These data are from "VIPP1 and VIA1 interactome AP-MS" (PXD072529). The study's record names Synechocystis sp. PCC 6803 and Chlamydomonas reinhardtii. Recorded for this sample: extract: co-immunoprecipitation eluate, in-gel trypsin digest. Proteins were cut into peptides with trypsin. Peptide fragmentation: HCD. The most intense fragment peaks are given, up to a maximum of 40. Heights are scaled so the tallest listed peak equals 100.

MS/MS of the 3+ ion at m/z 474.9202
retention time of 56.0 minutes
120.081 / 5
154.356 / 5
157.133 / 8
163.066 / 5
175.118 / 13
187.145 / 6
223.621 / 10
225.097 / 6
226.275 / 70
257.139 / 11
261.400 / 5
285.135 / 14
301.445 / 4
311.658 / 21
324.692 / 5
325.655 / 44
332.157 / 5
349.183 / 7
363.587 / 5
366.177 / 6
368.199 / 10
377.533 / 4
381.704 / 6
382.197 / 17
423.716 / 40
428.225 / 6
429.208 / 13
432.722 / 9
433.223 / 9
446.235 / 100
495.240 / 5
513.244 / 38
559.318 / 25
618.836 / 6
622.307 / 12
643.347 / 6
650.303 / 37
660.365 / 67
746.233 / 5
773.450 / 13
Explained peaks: 120.081 [Imm-F], 175.118 [y1], 223.621 [y4 2+], 257.139 [a2], 285.135 [b2], 325.655 [b5 2+], 332.157 [y3-NH3], 349.183 [y3], 366.177 [int(IDH)], 382.197 [b6 2+], 423.716 [b7-H2O 2+], 428.225 [y4-H2O], 429.208 [y4-NH3], 432.722 [b7 2+], 433.223 [b7 2+ iso1], 446.235 [y4], 513.244 [b4], 559.318 [y5], 622.307 [a5], 643.347 [y11 2+], 650.303 [b5], 660.365 [y6], 773.450 [y7]
Possible sequences: {"HFIDHLTIPSSR": "99%"}
PTMs: none
Formula: C64H99N19O18
Monoisotopic mass: 1421.7415 Da
Precursor error: -1.9 ppm
Share of listed intensity explained: 74%
Bonds covered: 9 of 11
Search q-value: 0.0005
Protein match: isoleucine--tRNA ligase (CHLRE_16g651750v5, A8J9F3)
Organism: Chlamydomonas reinhardtii
Precursor neutral mass: 1421.739 Da
Order not fixed by the main ion series: I3-D4